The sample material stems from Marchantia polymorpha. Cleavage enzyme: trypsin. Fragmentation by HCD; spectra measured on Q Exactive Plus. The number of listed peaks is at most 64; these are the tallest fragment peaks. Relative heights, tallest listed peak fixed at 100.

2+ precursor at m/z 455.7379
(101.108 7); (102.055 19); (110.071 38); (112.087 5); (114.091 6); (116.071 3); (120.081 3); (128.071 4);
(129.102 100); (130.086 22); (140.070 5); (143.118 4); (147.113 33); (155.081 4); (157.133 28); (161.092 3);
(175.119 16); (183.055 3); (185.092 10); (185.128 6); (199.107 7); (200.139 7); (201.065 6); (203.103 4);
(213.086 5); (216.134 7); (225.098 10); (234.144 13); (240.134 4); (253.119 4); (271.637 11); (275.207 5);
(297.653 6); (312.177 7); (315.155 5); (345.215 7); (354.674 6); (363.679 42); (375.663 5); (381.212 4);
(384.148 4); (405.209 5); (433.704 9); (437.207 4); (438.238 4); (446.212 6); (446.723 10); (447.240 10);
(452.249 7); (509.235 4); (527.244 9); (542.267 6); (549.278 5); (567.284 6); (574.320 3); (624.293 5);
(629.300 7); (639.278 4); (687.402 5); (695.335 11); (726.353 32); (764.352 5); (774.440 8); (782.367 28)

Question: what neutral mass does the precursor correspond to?
909.461 Da, obtained as 2 × (m/z − 1.00728).

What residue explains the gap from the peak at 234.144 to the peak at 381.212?
Delta = 147.068; match: phenylalanine (F) (residue mass 147.068).

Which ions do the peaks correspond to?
{"129.102": "y1-18", "147.113": "y1", "782.367": "y8", "130.086": "y1-17", "234.144": "y2", "695.335": "y7", "452.249": "y4", "199.107": "b2-17", "101.108": "a1", "216.134": "b2", "764.352": "b8", "624.293": "y6", "381.212": "y3", "120.081": "immonium F"}

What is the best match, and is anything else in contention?
KSAGDAFSK
Estimated confidence: probable

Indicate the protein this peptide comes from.
ATP-dependent (S)-NAD(P)H-hydrate dehydratase (MARPO_0063s0079, A0A2R6WRQ3), residues 515 to 523.

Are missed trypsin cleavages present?
1 altogether: after K1.

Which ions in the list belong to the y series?
y1, y2, y3, y4, y6, y7 and y8.

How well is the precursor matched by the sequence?
Computed m/z 455.7351, giving +6.2 ppm error.